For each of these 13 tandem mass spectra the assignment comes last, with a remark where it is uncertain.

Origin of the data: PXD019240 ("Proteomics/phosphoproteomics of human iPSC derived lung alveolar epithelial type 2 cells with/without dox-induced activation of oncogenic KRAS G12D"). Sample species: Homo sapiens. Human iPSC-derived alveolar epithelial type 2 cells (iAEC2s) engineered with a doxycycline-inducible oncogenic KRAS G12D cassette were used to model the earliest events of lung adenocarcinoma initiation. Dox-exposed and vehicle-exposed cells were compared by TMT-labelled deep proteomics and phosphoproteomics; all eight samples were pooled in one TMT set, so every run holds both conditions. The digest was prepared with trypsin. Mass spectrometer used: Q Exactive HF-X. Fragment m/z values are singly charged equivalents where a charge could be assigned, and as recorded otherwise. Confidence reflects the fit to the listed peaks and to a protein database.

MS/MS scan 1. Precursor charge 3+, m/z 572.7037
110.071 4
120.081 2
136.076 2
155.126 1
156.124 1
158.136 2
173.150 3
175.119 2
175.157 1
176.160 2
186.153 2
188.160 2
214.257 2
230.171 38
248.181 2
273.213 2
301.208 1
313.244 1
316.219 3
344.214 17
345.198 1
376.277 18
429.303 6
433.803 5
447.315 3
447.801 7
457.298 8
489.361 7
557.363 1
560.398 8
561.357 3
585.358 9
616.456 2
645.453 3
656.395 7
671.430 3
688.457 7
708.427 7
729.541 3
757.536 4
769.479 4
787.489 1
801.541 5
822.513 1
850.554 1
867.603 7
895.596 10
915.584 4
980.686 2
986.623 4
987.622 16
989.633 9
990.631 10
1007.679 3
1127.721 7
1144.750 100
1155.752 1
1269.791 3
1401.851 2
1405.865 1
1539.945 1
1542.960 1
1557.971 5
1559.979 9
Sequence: (tmt)-GK(tmt)LHIFNAK(tmt) picked at isotope +1 (0.90)
Calculated monoisotopic mass: 1714.0862 Da
Bonds covered: 6 of 8
Organism: Homo sapiens
Ion assignments: 110.071 immonium H, 120.081 immonium F, 230.171 cleaved tag, 376.277 y1+, 429.303 y2-H2O+, 447.315 y2+, 447.801 b4++, 561.357 y3+, 616.456 a2+, 708.427 y4+, 729.541 a3+, 757.536 b3+, 1007.679 b5+

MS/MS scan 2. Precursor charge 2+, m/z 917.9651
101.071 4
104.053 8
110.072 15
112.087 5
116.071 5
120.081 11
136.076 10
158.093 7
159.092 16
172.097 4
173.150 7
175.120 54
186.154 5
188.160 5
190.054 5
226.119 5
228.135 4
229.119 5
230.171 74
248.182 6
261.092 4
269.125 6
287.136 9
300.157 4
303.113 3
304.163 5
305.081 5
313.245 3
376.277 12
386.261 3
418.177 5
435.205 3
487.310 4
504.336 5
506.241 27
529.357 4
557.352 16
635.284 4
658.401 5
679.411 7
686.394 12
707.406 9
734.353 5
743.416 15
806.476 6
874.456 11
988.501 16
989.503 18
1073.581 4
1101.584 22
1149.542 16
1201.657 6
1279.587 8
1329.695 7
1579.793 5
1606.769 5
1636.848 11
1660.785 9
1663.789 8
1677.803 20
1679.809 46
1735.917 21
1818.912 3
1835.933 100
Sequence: (tmt)-VK(succ)EGMNIVEAMER (0.90)
Calculated monoisotopic mass: 1833.9168 Da
Bonds covered: 11 of 12
Organism: Homo sapiens
Ion assignments: 104.053 immonium M, 112.087 immonium R-NH3, 158.093 y1-NH3+, 175.120 y1+, 230.171 cleaved tag, 287.136 y2-NH3+, 300.157 internal VEA, 303.113 internal GMN, 304.163 y2+, 418.177 y3-NH3+, 435.205 y3+, 506.241 y4+, 529.357 a2+, 557.352 b2+, 635.284 y5+, 658.401 a3+, 686.394 b3+, 734.353 y6+, 743.416 b4+, 874.456 b5+, 988.501 b6+, 989.503 b6+ isotope, 1101.584 b7+, 1149.542 y10+, 1329.695 b9+

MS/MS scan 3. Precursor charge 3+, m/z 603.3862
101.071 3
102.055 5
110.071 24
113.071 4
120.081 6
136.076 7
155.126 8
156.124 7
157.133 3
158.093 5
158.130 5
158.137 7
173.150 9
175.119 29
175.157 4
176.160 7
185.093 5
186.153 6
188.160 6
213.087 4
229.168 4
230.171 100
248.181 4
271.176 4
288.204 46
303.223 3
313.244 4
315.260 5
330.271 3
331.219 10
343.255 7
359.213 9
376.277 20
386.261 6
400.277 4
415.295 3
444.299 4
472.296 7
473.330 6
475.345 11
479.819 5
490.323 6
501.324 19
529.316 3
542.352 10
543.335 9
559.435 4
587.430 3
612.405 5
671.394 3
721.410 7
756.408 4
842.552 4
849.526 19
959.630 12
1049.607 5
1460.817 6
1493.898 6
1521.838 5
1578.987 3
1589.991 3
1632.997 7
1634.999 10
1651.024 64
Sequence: (tmt)-K(tmt)FDEALK(tmt)LR picked at isotope +1 (0.95)
Calculated monoisotopic mass: 1806.1336 Da
Bonds covered: 6 of 8
Organism: Homo sapiens
Ion assignments: 102.055 immonium E, 120.081 immonium F, 158.093 y1-NH3+, 175.119 y1+, 230.171 cleaved tag, 271.176 y2-NH3+, 288.204 y2+, 415.295 y5++, 479.819 y6++, 559.435 a1+, 587.430 b1+, 849.526 b3+, 1049.607 b5+

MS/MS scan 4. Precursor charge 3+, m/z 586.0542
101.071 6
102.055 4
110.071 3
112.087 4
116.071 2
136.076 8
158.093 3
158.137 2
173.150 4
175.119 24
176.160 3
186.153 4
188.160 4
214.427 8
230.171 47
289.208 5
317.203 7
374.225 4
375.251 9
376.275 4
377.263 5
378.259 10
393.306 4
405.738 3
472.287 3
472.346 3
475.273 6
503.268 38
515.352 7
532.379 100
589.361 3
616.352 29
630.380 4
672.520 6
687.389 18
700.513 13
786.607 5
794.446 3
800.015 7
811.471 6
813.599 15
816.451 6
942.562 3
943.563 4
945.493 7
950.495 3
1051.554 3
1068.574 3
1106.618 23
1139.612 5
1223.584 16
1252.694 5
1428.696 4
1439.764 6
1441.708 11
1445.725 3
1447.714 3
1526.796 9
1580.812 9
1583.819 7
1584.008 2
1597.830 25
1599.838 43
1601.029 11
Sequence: (tmt)-K(tmt)LLPPSEK(tmt)R picked at isotope +1 (0.95)
Calculated monoisotopic mass: 1754.1387 Da
Bonds covered: 4 of 8
Organism: Homo sapiens
Ion assignments: 102.055 immonium E, 112.087 immonium R-NH3, 158.093 y1-NH3+, 175.119 y1+, 230.171 cleaved tag, 515.352 y2-NH3+, 532.379 y2+, 672.520 a2+, 700.513 b2+, 813.599 b3+, 942.562 y6+, 943.563 y6+ isotope

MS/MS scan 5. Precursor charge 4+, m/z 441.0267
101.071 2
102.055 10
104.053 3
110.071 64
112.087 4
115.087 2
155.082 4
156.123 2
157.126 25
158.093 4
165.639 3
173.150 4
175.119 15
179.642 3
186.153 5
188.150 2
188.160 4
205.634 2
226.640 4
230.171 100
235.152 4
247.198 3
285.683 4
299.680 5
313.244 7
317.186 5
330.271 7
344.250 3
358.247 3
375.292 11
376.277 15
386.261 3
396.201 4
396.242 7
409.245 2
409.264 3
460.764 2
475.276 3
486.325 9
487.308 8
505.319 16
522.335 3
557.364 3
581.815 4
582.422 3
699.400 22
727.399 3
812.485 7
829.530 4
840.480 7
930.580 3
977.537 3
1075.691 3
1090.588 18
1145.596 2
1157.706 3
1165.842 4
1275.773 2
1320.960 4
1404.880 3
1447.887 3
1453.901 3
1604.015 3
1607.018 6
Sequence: K(tmt)QAEK(tmt)NVEK(tmt) (0.55); alternatively (tmt)-KQAEK(tmt)NVEK(tmt) (0.35)
Organism: Homo sapiens
Ion assignments, assuming the first: 101.071 immonium Q, 102.055 immonium E, 230.171 cleaved tag, 235.152 b2-NH3++, 330.271 a1+, 376.277 y1+, 486.325 b2+, 487.308 y2-H2O+, 505.319 y2+, 522.335 b5++, 557.364 b3+, 1075.691 y5+, 1157.706 b6+, 1275.773 y7+

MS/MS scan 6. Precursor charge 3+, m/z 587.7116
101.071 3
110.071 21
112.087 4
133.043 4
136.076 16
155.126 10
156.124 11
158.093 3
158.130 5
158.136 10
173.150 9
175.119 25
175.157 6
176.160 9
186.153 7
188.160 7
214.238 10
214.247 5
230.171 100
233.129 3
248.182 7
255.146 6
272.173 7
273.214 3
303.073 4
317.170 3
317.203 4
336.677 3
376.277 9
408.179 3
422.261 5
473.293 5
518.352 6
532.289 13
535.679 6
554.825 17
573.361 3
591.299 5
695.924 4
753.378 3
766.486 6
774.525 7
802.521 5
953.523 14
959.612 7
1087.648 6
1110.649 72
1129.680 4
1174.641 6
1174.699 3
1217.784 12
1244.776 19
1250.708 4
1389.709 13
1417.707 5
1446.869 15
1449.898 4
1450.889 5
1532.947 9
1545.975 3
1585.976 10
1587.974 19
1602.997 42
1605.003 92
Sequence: (tmt)-SQK(tmt)PVMVK(tmt)R picked at isotope +1 (0.50); alternatively other (0.50)
Ion assignments: 101.071 immonium Q, 112.087 immonium R-NH3, 158.093 y1-NH3+, 175.119 y1+, 230.171 cleaved tag, 317.203 b1+, 774.525 a3+, 802.521 b3+, 1129.680 b6+

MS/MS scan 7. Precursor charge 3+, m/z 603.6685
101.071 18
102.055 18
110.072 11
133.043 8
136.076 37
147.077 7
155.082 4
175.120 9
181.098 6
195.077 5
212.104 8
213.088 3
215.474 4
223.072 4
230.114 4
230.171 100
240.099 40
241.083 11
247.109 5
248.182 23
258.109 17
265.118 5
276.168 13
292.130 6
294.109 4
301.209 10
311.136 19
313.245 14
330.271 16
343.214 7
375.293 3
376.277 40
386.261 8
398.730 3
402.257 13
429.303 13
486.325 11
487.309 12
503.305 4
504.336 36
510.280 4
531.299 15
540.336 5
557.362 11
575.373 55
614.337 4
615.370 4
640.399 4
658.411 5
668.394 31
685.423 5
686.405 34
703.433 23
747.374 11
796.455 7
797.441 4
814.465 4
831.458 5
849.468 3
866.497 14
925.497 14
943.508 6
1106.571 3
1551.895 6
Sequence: EQAK(tmt)QEYQAQK(tmt) (0.99)
Calculated monoisotopic mass: 1807.9834 Da
Bonds covered: 8 of 10
Organism: Homo sapiens
Ion assignments: 101.071 immonium Q, 102.055 a1+, 136.076 immonium Y, 230.114 a2+, 230.171 cleaved tag, 240.099 b2-H2O+, 241.083 b2-NH3+, 258.109 b2+, 292.130 internal YQ, 311.136 b3-H2O+, 376.277 y1+, 398.730 b5-H2O++, 429.303 internal AK(tmt), 486.325 y2-H2O+, 487.309 y2-NH3+, 504.336 y2+, 557.362 y3-H2O+, 575.373 y3+, 615.370 internal K(tmt)QE, 658.411 a4+, 668.394 b4-H2O+, 685.423 y4-H2O+, 686.405 b4+, 703.433 y4+, 796.455 b5-H2O+, 797.441 b5-NH3+, 814.465 b5+, 849.468 y5-NH3+, 866.497 y5+, 925.497 b6-H2O+, 943.508 b6+, 1106.571 b7+, 1551.895 y9+

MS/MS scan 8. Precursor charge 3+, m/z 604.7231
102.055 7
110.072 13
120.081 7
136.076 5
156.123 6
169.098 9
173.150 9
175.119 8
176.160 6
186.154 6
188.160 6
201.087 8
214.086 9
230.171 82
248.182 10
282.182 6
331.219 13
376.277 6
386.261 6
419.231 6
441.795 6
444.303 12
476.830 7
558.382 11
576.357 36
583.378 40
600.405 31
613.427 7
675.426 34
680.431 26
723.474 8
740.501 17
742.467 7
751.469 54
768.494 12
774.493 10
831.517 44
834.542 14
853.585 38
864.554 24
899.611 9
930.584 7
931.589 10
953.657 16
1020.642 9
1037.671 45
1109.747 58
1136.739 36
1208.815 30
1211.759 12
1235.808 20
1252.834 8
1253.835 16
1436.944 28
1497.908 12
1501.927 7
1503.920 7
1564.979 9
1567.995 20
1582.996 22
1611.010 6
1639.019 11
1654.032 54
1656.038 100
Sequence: (tmt)-TLRPALVGVVK(tmt)EA picked at isotope +1 (0.99)
Calculated monoisotopic mass: 1810.1446 Da
Bonds covered: 9 of 12
Organism: Homo sapiens
Ion assignments: 102.055 immonium E, 201.087 y2-H2O+, 230.171 cleaved tag, 282.182 internal PAL, 331.219 b1+, 444.303 b2+, 576.357 y3+, 583.378 b3-NH3+, 600.405 b3+, 613.427 internal GVVK(tmt), 675.426 y4+, 680.431 b4-NH3+, 740.501 a5+, 751.469 b5-NH3+, 768.494 b5+, 774.493 y5+, 831.517 y6+, 864.554 b6-NH3+, 930.584 y7+, 931.589 y7+ isotope, 1020.642 b8-NH3+, 1037.671 b8+, 1136.739 b9+, 1211.759 y10+, 1235.808 b10+

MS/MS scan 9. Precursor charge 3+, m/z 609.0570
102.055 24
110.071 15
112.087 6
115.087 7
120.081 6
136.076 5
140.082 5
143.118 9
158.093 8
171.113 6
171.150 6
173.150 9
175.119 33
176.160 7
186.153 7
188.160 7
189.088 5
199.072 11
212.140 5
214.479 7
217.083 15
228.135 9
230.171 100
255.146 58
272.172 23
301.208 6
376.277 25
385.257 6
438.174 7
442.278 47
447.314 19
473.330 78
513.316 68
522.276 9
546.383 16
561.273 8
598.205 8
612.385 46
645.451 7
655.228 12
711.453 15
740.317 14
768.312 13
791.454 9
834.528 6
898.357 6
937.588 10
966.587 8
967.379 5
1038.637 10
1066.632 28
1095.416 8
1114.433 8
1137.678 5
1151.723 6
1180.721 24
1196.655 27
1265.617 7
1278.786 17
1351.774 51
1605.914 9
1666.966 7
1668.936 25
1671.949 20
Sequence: (tmt)-QK(tmt)SYTLVVAK(tmt) picked at isotope +1 (0.80); alternatively other (0.20)
Ion assignments: 136.076 immonium Y, 230.171 cleaved tag, 376.277 y1+, 447.314 y2+, 546.383 y3+, 645.451 y4+, 1038.637 a5+, 1066.632 b5+, 1278.786 b7+

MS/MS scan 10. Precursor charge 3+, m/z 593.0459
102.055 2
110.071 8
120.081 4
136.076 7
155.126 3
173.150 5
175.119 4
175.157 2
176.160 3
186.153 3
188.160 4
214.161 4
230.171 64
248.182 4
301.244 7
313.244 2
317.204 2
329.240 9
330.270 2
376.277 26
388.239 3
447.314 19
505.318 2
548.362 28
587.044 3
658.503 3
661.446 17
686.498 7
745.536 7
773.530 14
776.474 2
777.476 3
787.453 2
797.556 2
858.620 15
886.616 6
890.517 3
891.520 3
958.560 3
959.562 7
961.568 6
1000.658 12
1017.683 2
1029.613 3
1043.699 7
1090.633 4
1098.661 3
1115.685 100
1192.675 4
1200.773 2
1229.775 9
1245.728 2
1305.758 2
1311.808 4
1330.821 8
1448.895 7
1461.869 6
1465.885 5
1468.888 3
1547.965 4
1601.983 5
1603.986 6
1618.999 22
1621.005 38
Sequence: (tmt)-VK(tmt)SLNDITAK(tmt) picked at isotope +1 (0.99)
Calculated monoisotopic mass: 1775.1125 Da
Bonds covered: 9 of 9
Organism: Homo sapiens
Ion assignments: 230.171 cleaved tag, 301.244 a1+, 329.240 b1+, 376.277 y1+, 447.314 y2+, 548.362 y3+, 658.503 a2+, 661.446 y4+, 686.498 b2+, 745.536 a3+, 773.530 b3+, 776.474 y5+, 777.476 y5+ isotope, 858.620 a4+, 886.616 b4+, 890.517 y6+, 891.520 y6+ isotope, 1000.658 b5+, 1090.633 y8+, 1098.661 b6-NH3+, 1115.685 b6+, 1311.808 b8-H2O+

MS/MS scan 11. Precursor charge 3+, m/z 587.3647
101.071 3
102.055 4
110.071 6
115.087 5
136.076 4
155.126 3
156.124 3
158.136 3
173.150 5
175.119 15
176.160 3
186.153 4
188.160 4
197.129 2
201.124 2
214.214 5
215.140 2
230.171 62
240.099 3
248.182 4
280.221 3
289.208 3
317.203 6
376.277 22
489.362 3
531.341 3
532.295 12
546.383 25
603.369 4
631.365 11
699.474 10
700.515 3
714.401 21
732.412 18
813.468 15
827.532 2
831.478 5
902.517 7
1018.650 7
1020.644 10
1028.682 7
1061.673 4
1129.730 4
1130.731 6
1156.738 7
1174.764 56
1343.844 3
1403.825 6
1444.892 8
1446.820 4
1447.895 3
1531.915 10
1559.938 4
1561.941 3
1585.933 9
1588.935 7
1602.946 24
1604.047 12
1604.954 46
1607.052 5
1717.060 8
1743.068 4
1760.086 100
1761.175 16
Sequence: (tmt)-STNVTVAAAR(me)GIK(tmt) (0.90)
Calculated monoisotopic mass: 1759.0722 Da
Bonds covered: 9 of 12
Organism: Homo sapiens
Ion assignments: 230.171 cleaved tag, 289.208 a1+, 317.203 b1+, 376.277 y1+, 489.362 y2+, 532.295 b3+, 546.383 y3+, 603.369 a4+, 631.365 b4+, 699.474 y4-NH3+, 714.401 b5-H2O+, 732.412 b5+, 813.468 b6-H2O+, 831.478 b6+, 902.517 b7+, 1028.682 y8+, 1129.730 y9+, 1760.086 prec+

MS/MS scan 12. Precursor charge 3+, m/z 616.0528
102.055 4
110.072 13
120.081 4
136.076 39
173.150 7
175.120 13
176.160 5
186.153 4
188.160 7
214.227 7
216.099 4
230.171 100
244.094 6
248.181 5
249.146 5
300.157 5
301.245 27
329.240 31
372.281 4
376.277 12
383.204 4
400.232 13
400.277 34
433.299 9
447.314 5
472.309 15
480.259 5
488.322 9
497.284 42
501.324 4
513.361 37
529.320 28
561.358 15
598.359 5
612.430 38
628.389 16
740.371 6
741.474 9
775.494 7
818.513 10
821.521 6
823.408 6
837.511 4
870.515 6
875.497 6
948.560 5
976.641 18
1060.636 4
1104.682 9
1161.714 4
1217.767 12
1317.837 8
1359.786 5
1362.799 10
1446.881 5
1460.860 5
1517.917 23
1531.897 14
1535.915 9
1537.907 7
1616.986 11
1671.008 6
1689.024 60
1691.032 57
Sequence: (tmt)-VAEVLEGK(tmt)GAGK(tmt) picked at isotope +1 (0.99)
Calculated monoisotopic mass: 1844.1340 Da
Bonds covered: 9 of 11
Organism: Homo sapiens
Ion assignments: 102.055 immonium E, 230.171 cleaved tag, 300.157 internal AEV, 301.245 a1+, 329.240 b1+, 372.281 a2+, 376.277 y1+, 400.277 b2+, 433.299 y2+, 472.309 internal GK(tmt)G, 488.322 y6++, 501.324 a3+, 529.320 b3+, 561.358 y4+, 628.389 b4+, 741.474 b5+, 870.515 b6+, 1104.682 y7+, 1217.767 y8+

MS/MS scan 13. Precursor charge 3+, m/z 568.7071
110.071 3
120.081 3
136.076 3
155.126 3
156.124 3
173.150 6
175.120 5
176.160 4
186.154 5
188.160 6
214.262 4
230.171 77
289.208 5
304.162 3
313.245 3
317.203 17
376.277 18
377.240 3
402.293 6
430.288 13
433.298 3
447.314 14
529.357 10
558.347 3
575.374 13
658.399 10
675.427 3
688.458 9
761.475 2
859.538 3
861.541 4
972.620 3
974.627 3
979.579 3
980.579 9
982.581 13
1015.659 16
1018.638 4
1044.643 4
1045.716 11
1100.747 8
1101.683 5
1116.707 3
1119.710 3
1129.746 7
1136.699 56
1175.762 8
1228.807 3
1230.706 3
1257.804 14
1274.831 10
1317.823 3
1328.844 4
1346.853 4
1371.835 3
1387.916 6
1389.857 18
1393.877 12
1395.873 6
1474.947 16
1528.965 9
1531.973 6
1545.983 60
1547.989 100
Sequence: (tmt)-SIVEK(tmt)IQAK(tmt) picked at isotope +1 (0.99)
Calculated monoisotopic mass: 1702.0961 Da
Bonds covered: 8 of 8
Organism: Homo sapiens
Ion assignments: 230.171 cleaved tag, 289.208 a1+, 317.203 b1+, 376.277 y1+, 402.293 a2+, 430.288 b2+, 447.314 y2+, 529.357 b3+, 558.347 y3-NH3+, 575.374 y3+, 658.399 b4+, 688.458 y4+, 1015.659 b5+, 1045.716 y5+